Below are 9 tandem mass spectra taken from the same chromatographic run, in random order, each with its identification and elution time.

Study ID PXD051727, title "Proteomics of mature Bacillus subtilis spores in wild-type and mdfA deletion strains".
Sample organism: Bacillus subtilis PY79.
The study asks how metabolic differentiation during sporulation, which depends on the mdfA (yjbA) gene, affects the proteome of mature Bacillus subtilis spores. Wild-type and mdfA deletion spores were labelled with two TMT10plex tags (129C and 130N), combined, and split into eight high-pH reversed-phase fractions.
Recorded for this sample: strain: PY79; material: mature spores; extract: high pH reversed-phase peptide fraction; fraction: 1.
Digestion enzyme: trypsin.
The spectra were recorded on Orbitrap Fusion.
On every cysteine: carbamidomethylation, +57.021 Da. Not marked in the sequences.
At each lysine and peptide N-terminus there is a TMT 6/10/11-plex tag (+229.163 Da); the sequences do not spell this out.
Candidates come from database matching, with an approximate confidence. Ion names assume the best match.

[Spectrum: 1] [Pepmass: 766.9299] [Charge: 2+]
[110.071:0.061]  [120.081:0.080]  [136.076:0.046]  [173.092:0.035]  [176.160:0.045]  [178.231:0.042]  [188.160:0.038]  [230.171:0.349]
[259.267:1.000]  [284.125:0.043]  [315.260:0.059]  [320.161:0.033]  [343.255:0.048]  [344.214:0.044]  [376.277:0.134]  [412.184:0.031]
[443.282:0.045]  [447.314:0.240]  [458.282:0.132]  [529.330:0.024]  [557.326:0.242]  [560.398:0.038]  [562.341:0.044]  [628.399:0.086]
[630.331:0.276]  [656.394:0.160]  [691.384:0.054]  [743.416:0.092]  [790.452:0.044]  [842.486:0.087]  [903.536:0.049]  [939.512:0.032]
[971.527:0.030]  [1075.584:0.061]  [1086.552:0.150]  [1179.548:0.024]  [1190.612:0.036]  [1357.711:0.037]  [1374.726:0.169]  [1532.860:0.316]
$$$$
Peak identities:
376.277 y1
447.314 y2
562.341 y3
691.384 y4
790.452 y5
903.536 y6
1075.584 y8
1190.612 y9
343.255 b1
458.282 b2
630.331 b4
743.416 b5
842.486 b6
971.527 b7
1086.552 b8
315.260 a1
1532.860 prec
230.171 cleaved tag
Matches: {"LDGDIVEDAK": "99%"}
Eluted at 56.3 min

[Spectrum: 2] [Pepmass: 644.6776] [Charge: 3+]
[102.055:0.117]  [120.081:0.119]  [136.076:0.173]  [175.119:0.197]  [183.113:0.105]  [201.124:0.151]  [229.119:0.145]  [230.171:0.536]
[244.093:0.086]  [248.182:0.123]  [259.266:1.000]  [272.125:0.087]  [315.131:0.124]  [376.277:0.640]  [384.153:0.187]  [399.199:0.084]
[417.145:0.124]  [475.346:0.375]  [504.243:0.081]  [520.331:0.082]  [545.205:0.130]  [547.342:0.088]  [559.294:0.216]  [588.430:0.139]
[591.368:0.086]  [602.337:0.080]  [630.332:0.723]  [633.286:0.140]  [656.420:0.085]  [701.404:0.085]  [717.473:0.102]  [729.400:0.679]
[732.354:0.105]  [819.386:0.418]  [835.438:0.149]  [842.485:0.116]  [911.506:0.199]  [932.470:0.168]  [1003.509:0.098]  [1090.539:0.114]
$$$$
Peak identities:
175.119 y1
504.243 y4
633.286 y5
732.354 y6
819.386 y7
932.470 y8
1003.509 y9
1090.539 y10
559.294 b3
630.332 b4
729.400 b5
842.485 b6
911.506 b7-H2O
602.337 a4
701.404 a5
272.125 AEA internal
102.055 imm. E
230.171 cleaved tag
Matches: {"EAEAVLSAISVEEAER": "99%"}
Eluted at 77.2 min

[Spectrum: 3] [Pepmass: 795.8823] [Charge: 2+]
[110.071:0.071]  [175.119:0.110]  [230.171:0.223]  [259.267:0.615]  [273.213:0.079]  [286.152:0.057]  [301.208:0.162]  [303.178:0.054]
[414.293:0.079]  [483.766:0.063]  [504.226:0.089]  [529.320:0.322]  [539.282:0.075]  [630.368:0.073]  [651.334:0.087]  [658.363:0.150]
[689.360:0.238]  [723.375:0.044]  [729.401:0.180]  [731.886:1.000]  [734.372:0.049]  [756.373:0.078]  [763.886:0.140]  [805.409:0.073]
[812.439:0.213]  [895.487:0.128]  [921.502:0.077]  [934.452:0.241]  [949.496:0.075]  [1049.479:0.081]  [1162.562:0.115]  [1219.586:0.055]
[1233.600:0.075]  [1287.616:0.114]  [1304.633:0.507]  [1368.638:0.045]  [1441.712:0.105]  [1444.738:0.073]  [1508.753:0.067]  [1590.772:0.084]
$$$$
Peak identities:
175.119 y1
303.178 y2
301.208 b1
414.293 b2
529.320 b3
658.363 b4
729.401 b5
286.152 y2-NH3
651.334 y5-CH4SO
812.439 b6-CH4SO
949.496 b7-CH4SO
273.213 a1
630.368 a4
763.886 prec-CH4SO^2
1590.772 prec
110.071 imm. H
230.171 cleaved tag
Matches: {"ALDEAM[Oxidation]HQM[Oxidation]QR": "99%"}
Eluted at 15.4 min

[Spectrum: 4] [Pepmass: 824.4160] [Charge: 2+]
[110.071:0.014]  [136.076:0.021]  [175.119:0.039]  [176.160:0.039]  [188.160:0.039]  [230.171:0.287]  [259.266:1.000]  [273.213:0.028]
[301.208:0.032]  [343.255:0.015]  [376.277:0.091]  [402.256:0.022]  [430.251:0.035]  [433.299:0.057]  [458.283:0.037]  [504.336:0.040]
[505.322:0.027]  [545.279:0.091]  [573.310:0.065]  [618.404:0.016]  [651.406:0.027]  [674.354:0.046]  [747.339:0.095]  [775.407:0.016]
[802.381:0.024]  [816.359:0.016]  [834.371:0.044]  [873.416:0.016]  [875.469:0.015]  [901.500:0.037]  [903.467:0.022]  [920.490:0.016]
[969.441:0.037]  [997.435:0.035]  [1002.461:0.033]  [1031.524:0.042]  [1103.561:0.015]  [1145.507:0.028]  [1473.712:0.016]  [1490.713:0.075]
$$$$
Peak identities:
376.277 y1
433.299 y2
504.336 y3
651.406 y4
901.500 y6
1103.561 y8
301.208 b1
430.251 b2
545.279 b3
747.339 b5
834.371 b6
997.435 b7
816.359 b6-H2O
273.213 a1
402.256 a2
969.441 a7
136.076 imm. Y
230.171 cleaved tag
Matches: {"AEDSDSYFAGK": "99%"}
Likely interfering peptide: LDDTTQQIEK (2+, m/z 824.96): b2 458.283, y2 505.322, b3 573.310, y3 618.404, b4 674.354, b5 775.407, b6 903.467, b7 1031.524
Eluted at 44.2 min

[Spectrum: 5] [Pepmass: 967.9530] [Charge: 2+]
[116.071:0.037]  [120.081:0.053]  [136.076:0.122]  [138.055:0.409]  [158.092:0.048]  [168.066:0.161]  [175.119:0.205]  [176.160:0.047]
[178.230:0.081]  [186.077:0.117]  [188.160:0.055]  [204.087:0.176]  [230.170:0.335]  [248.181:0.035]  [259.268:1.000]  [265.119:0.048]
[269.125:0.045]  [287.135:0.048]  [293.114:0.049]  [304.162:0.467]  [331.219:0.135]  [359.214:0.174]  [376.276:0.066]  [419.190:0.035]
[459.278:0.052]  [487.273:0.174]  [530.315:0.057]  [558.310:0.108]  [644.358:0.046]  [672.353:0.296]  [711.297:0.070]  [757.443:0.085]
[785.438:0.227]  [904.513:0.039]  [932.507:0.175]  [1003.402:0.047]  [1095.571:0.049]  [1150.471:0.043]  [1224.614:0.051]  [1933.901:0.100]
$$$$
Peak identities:
175.119 y1
304.162 y2
419.190 y3
711.297 y5
1003.402 y7
1150.471 y8
359.214 b1
487.273 b2
558.310 b3
672.353 b4
785.438 b5
932.507 b6
1095.571 b7
1224.614 b8
158.092 y1-NH3
287.135 y2-NH3
331.219 a1
459.278 a2
530.315 a3
644.358 a4
757.443 a5
904.513 a6
265.119 YE-CO internal
293.114 YE internal
120.081 imm. F
136.076 imm. Y
230.170 cleaved tag
Matches: {"EQANLFYEYEDER": "99%"}
Eluted at 60.1 min

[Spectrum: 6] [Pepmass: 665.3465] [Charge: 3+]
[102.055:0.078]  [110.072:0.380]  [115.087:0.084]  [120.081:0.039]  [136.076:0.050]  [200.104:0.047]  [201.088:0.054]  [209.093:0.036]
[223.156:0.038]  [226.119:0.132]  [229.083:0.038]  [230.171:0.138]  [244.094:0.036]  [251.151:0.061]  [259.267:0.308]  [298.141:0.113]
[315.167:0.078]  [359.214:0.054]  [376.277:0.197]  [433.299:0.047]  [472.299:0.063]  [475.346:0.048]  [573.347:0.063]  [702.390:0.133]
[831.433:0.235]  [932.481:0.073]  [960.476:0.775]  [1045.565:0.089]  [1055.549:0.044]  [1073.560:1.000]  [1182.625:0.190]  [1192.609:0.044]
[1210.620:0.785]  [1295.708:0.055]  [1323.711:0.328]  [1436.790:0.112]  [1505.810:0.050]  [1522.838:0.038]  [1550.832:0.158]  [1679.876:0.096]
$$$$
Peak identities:
315.167 y3
359.214 b1
472.299 b2
573.347 b3
702.390 b4
831.433 b5
960.476 b6
1073.560 b7
1210.620 b8
1323.711 b9
1436.790 b10
1550.832 b11
1679.876 b12
200.104 y2-H2O
201.088 y2-NH3
298.141 y3-NH3
1055.549 b7-H2O
1192.609 b8-H2O
932.481 a6
1045.565 a7
1182.625 a8
1295.708 a9
1522.838 a11
223.156 LH-CO internal
226.119 PQ internal
244.094 NE internal
251.151 LH internal
102.055 imm. E
110.072 imm. H
230.171 cleaved tag
Matches: {"ELTEEELHLLNEPQA": "99%"}
Eluted at 71.8 min

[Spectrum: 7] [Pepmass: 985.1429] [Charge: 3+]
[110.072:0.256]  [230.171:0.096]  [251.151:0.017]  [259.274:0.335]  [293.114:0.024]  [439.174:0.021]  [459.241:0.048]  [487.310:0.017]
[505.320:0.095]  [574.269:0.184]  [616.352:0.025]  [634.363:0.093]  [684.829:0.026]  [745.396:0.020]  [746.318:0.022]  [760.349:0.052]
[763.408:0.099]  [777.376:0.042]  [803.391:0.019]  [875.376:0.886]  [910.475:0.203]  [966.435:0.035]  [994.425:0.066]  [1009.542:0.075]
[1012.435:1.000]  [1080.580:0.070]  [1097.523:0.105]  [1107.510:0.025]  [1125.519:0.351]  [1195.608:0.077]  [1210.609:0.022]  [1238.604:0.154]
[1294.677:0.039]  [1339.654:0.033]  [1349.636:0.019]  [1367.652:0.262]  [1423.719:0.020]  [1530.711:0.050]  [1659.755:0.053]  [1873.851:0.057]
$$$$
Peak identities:
505.320 y2
634.363 y3
763.408 y4
910.475 y5
1009.542 y6
1080.580 y7
1195.608 y8
1294.677 y9
1423.719 y10
459.241 b2
574.269 b3
760.349 b4
875.376 b5
1012.435 b6
1125.519 b7
1238.604 b8
1367.652 b9
1530.711 b10
1659.755 b11
1873.851 b13
487.310 y2-H2O
616.352 y3-H2O
745.396 y4-H2O
994.425 b6-H2O
1107.510 b7-H2O
1349.636 b9-H2O
1097.523 a7
1210.609 a8
1339.654 a9
251.151 HL internal
293.114 EY internal
439.174 WDH internal
110.072 imm. H
230.171 cleaved tag
Matches: {"NDDWDHLLEYEVDAVFEEKE": "99%"}
Eluted at 112.4 min

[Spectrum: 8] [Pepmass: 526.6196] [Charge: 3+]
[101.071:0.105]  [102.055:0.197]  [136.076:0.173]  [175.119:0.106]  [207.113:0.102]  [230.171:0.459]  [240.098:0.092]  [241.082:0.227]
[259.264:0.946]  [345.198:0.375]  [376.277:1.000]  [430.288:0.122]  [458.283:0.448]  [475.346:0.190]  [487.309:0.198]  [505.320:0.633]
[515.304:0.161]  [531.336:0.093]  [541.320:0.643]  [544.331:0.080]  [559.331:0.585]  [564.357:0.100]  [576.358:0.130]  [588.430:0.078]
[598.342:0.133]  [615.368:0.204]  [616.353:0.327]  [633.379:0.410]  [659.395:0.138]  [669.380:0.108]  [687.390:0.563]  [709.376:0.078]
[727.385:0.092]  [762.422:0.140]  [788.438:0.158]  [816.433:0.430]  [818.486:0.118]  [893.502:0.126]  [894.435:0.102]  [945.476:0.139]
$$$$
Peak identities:
376.277 y1
505.320 y2
633.379 y3
762.422 y4
345.198 b1
458.283 b2
559.331 b3
687.390 b4
816.433 b5
945.476 b6
487.309 y2-H2O
615.368 y3-H2O
616.353 y3-NH3
541.320 b3-H2O
669.380 b4-H2O
430.288 a2
531.336 a3
659.395 a4
788.438 a5
101.071 imm. Q
102.055 imm. E
230.171 cleaved tag
Matches: {"DLTQEEQEK": "99%"}
Eluted at 31.8 min

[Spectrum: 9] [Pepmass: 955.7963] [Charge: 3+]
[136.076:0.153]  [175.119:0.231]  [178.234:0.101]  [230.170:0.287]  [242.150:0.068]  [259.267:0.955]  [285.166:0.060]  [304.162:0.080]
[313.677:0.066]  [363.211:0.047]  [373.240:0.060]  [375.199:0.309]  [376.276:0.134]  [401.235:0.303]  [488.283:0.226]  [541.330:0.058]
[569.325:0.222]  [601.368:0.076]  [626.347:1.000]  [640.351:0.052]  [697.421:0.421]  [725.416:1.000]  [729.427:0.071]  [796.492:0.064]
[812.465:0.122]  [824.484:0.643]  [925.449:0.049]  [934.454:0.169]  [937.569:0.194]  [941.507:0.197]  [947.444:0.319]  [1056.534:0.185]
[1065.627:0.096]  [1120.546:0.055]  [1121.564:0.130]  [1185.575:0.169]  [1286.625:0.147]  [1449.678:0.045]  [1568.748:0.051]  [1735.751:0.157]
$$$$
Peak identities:
175.119 y1
304.162 y2
375.199 y3
488.283 y4
601.368 y5
729.427 y6
401.235 b2
569.325 b4
626.347 b5
725.416 b6
824.484 b7
937.569 b8
1065.627 b9
812.465 y7-CH4SO
941.507 y8-CH4SO
1056.534 y9-CH4SO
1185.575 y10-CH4SO
1286.625 y11-CH4SO
1449.678 y12-CH4SO
373.240 a2
541.330 a4
697.421 a6
796.492 a7
242.150 LQ internal
136.076 imm. Y
230.170 cleaved tag
Matches: {"GNPAGVVLQGDDYTEDEM[Oxidation]QIIAER": "99%"}
Eluted at 70.4 min